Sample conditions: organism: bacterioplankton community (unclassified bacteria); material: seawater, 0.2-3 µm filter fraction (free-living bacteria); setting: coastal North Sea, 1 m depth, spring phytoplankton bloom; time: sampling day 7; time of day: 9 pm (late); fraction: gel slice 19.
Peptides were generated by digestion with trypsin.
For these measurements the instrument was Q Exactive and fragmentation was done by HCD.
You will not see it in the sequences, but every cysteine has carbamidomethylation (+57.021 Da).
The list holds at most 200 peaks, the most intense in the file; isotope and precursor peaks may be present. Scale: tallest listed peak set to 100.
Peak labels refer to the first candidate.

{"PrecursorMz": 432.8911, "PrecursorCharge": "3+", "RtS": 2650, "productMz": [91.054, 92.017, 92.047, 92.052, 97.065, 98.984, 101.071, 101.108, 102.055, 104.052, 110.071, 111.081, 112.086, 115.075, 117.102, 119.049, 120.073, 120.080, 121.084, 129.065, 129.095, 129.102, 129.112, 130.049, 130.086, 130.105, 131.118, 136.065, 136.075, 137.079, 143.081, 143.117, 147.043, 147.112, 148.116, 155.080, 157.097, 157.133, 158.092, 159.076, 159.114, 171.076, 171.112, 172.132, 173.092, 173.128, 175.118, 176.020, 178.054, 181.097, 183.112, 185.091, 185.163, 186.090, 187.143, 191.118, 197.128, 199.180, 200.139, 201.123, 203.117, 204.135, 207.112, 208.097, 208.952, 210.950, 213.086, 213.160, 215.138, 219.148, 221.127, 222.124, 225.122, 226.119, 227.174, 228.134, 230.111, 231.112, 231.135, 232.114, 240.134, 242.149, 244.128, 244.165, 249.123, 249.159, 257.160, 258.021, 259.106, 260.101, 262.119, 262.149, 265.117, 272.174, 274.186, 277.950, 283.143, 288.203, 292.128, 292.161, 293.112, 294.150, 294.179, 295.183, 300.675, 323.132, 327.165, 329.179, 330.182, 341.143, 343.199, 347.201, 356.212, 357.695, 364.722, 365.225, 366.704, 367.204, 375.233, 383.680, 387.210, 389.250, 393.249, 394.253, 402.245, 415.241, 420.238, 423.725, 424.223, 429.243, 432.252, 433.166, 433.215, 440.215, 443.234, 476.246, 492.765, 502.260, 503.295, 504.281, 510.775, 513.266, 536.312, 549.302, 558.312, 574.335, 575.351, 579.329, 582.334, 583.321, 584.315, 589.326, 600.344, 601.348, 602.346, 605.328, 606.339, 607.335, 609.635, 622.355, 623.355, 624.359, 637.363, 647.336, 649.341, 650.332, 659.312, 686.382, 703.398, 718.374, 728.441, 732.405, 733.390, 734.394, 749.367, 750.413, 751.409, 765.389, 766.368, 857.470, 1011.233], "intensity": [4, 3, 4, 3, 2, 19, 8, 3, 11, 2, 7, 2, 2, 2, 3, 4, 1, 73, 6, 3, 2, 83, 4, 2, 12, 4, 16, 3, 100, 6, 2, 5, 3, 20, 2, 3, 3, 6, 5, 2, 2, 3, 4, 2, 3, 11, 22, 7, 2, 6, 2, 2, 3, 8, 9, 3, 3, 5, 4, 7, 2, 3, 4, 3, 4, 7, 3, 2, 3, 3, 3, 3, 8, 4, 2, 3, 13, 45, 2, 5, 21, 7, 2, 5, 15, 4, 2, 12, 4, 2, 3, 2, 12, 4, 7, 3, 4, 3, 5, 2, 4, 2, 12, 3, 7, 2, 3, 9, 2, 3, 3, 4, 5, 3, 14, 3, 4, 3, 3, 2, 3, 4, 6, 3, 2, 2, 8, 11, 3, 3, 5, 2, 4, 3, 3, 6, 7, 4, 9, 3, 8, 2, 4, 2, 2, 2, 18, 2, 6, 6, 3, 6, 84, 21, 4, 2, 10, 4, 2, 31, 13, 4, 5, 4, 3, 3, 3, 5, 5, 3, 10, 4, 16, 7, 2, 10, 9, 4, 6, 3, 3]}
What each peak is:
ion	m/z
imm. Y	136.075
y5	600.344
imm. F	120.080
y1	175.118
y5 13C	601.348
a2	249.123
y6++	364.722
a1	102.055
y6	728.441
int TQV	329.179
y4	503.295
y7-H2O++	420.238
y8++	510.775
imm. Q	101.071
y5++	300.675
y2	274.186
y5-H2O	582.334
imm. F 13C	121.084
y5-NH3	583.321
imm. Y 13C	137.079
y1-NH3	158.092
y6-NH3++	356.212
b2-H2O	259.106
y8-NH3++	502.260
y5 13C2	602.346
imm. R	129.112
y7++	429.243
y6++ 13C	365.225
y9++	584.315
imm. K	101.108
int PTQ	327.165
int TQV 13C	330.182
imm. R-NH3	112.086
y5-NH3++	292.161
y3	402.245
y2-NH3	257.160
Ranking:
#1 EFYEKPTQVR, 99%
Elemental formula: C59H89N15O18
Theoretical neutral mass: 1295.6510 Da
Mass error: +0.4 ppm
Measured neutral mass: 1295.651 Da